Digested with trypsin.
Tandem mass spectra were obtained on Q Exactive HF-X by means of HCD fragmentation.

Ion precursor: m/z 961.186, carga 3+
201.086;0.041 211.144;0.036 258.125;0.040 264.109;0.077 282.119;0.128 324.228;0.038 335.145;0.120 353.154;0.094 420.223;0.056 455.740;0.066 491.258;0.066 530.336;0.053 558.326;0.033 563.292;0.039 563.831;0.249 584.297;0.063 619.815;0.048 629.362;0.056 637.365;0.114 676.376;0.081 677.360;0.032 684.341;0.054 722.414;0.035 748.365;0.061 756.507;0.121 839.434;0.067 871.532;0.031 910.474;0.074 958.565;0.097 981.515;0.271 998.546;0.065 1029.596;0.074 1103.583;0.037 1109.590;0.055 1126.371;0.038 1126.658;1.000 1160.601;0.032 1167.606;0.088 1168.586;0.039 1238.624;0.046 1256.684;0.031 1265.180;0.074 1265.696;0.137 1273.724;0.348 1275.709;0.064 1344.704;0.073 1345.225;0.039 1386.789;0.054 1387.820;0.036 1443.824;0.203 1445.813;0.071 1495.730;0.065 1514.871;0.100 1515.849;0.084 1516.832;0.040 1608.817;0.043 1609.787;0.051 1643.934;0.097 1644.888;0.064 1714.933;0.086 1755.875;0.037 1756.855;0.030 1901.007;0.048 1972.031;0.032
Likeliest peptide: GHSAPILYAAWAEAGLFPASDLLNLRK
How sure: 99%
Explained intensity: 81%; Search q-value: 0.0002; Neutral mass: 2880.536 Da
Matched peaks:
201.086 → internal-AE
211.144 → internal-PI
264.109 → b3-H2O
282.119 → b3
324.228 → internal-PIL
335.145 → b4-H2O
353.154 → b4
420.223 → b8++
455.740 → b9++
491.258 → b10++
530.336 → y4
558.326 → internal-PILYA
563.292 → b6
563.831 → y10++
584.297 → b11++
619.815 → b12++
629.362 → internal-PILYAA
637.365 → y11++
676.376 → b7
684.341 → b13++
722.414 → y13++
748.365 → b15++
756.507 → y6
839.434 → b8
871.532 → y7
910.474 → b9
958.565 → y8
981.515 → b10
1029.596 → y9
1103.583 → y20++
1126.658 → y10
1167.606 → b11
1238.624 → b12
1256.684 → y11-NH3
1265.180 → y23++
1273.724 → y11
1386.789 → y12
1443.824 → y13
1495.730 → b15
1514.871 → y14
1608.817 → b16
1714.933 → y16
1755.875 → b17
1901.007 → y17
1972.031 → y18